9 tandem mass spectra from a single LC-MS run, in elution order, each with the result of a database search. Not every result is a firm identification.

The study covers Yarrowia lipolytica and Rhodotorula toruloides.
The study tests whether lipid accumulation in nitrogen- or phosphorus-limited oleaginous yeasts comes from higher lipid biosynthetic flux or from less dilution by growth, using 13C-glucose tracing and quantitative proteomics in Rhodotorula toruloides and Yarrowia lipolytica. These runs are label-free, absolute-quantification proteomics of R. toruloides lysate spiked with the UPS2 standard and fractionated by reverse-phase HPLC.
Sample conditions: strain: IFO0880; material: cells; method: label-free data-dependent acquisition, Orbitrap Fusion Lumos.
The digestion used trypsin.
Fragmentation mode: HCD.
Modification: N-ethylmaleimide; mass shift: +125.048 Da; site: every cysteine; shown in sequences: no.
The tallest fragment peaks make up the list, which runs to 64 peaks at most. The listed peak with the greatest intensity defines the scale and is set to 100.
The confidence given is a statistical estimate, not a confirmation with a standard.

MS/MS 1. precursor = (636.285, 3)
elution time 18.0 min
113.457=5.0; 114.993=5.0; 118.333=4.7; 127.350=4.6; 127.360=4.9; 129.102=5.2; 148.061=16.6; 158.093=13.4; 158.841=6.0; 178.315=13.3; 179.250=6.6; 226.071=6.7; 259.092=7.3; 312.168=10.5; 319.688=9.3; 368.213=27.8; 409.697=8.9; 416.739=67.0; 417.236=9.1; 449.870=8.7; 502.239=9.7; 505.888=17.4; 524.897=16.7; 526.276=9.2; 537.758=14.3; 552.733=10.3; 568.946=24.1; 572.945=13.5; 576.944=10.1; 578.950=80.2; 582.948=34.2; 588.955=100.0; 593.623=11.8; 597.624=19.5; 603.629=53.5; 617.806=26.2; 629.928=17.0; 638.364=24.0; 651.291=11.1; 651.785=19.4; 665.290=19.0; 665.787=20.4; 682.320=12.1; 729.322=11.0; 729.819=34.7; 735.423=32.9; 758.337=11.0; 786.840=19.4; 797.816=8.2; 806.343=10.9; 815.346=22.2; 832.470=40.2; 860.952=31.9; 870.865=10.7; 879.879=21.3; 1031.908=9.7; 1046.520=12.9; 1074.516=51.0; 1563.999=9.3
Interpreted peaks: no ion series assigned
First choice: no confident match

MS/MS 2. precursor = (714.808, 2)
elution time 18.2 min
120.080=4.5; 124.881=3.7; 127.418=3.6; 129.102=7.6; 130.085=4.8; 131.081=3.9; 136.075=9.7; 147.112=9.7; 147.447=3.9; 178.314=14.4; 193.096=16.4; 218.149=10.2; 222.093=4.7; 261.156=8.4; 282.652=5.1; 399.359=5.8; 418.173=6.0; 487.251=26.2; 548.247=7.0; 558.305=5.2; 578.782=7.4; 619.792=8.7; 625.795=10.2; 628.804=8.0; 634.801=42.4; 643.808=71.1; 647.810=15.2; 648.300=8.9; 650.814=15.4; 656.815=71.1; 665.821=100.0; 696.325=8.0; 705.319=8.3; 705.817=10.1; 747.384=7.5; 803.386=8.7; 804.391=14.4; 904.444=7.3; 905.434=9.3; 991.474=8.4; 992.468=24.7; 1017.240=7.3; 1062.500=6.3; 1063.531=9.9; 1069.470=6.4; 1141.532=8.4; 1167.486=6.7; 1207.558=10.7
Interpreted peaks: no ion series assigned
First choice: unknown

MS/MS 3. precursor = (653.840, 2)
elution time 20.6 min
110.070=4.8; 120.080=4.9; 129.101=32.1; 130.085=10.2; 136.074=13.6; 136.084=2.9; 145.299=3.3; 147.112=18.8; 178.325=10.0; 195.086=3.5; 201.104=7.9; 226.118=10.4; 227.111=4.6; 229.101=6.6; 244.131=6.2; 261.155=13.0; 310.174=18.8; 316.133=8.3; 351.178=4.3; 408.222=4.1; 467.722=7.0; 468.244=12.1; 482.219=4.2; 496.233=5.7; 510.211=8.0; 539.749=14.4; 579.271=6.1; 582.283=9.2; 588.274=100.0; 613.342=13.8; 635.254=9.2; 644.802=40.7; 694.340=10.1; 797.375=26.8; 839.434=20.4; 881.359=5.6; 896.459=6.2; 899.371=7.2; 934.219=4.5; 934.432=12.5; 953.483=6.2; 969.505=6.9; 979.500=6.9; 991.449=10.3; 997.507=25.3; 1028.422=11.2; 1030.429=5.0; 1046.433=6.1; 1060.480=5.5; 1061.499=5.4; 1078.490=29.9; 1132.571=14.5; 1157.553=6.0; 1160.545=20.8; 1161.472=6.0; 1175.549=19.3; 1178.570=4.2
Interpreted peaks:
129.101	y1-H2O
997.507	b10
839.434	b8
147.112	y1
310.174	y2
613.342	b6
136.074	Y immonium
468.244	y4
226.118	int(GAP)
130.085	y1-NH3
694.340	y6
969.505	a10
979.500	b10-H2O
896.459	b9
579.271	y5-H2O
227.111	b2-NH3
First choice: SRLQGAPEGTYK (confidence 85%)
Another precursor seems to contribute: MPSGHSQSSFNK/2 at m/z 653.80, with b2 229.101, y2 261.155, b3 316.133, y3 408.222, b5 510.211, y5 582.283, y7 797.375, b9 899.371, y8 934.432, b10 1046.433, y10 1078.490, y11 1175.549

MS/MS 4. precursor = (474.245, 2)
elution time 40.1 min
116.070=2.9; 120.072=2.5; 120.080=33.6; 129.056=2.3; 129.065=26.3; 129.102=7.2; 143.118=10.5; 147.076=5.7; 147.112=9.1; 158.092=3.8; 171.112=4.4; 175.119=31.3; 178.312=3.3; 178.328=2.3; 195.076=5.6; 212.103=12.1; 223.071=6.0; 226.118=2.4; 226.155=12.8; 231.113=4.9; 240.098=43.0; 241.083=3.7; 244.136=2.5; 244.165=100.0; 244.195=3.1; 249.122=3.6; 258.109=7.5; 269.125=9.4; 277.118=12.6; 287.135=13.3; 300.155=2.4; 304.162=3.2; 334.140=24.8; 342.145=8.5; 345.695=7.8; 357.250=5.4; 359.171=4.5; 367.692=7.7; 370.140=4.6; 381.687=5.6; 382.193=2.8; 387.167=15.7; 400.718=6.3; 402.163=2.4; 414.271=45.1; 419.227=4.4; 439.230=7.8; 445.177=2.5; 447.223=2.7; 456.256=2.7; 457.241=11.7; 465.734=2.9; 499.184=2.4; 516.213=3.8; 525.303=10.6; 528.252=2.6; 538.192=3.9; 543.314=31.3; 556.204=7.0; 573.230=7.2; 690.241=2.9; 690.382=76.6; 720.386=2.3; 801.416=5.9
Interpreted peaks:
244.165	y2
690.382	y6
414.271	y4
240.098	b2-H2O
120.080	F immonium
543.314	y5
334.140	int(FEG)
387.167	b3-H2O
226.155	y2-H2O
277.118	int(FE)
525.303	y5-H2O
143.118	int(GL-CO)
147.112	y1
345.695	y6++
258.109	b2
573.230	b5-H2O
129.102	y1-H2O
400.718	y7-H2O++
801.416	y7-NH3
357.250	y3
171.112	int(GL)
516.213	b4-H2O
241.083	b2-NH3
249.122	int(FE-CO)
465.734	precursor-NH3++
447.223	int(FEGL)
300.155	int(EGL)
First choice: EQFEGLPK (confidence 98%)

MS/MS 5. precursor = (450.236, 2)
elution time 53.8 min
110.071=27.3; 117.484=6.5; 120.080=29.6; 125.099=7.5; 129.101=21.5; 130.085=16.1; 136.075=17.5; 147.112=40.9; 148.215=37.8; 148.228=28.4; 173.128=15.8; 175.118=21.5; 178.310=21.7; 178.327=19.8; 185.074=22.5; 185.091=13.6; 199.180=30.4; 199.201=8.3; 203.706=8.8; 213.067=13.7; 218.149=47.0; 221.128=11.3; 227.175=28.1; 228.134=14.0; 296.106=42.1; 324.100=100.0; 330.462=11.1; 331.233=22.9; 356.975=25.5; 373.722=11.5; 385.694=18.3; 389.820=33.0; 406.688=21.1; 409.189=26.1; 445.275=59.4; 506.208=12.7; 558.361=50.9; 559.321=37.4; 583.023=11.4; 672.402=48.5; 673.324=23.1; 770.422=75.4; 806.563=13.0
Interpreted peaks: no ion series assigned
First choice: no confident match

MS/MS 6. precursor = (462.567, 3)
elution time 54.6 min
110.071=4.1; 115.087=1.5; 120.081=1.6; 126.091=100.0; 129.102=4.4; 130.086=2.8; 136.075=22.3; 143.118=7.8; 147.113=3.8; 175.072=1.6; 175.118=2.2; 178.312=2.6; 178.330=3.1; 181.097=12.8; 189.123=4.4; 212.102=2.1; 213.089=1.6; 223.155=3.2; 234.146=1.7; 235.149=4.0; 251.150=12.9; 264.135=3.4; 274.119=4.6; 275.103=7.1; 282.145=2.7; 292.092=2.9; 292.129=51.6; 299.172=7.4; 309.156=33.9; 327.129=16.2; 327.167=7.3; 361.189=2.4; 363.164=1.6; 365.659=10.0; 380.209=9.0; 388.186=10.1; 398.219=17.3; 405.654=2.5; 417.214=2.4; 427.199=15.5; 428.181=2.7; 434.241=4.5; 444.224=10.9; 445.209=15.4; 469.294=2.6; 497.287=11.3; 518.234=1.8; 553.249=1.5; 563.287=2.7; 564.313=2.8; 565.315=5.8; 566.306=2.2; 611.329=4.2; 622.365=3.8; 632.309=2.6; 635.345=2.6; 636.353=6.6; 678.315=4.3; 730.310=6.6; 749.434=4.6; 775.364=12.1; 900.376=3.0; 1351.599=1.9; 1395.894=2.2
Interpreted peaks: no ion series assigned
First choice: unknown

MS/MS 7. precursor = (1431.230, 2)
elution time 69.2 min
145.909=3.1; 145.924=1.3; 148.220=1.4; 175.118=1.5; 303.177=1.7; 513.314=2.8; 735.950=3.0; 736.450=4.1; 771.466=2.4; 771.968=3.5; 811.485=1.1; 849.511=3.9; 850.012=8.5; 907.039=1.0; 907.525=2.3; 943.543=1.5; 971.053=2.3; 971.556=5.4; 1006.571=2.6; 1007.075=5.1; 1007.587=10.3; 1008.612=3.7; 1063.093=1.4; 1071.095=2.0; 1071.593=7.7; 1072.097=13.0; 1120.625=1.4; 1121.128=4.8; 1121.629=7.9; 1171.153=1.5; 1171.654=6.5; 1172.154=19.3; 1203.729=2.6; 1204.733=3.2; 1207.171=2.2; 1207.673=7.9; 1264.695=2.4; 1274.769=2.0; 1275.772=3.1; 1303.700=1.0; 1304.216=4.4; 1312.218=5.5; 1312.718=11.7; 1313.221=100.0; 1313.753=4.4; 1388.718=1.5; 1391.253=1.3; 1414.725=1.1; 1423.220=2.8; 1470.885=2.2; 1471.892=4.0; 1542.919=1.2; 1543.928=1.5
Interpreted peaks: no ion series assigned
First choice: unknown

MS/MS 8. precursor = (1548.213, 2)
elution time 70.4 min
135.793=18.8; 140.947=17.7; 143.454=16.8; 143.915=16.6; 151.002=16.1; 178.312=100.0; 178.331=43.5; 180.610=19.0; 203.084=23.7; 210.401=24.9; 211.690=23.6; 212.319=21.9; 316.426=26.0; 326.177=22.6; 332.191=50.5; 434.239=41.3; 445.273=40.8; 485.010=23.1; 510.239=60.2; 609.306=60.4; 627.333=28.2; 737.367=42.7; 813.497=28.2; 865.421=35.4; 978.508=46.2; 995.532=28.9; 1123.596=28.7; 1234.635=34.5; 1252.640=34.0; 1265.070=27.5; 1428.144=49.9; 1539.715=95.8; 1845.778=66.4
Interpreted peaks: no ion series assigned
First choice: no reliable match

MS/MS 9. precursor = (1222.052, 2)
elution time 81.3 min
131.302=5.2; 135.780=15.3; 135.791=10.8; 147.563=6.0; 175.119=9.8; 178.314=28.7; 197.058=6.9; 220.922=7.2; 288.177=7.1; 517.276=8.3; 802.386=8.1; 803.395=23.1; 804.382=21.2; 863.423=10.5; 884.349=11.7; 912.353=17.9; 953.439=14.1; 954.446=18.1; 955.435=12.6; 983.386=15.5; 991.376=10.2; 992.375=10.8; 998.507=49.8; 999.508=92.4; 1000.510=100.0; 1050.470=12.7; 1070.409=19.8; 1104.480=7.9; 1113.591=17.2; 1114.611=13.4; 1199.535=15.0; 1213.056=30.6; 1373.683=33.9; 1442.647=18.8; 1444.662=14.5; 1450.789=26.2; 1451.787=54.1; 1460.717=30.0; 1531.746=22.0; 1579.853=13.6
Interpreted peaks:
1373.683	y12
1213.056	precursor-H2O++
1460.717	y13
1531.746	y14
1070.409	b10
912.353	b8
983.386	b9
1050.470	y9
884.349	a8
863.423	y16++
175.119	y1
517.276	y5
First choice: CSSSLDGHASPILCASFSPTGR (confidence 90%)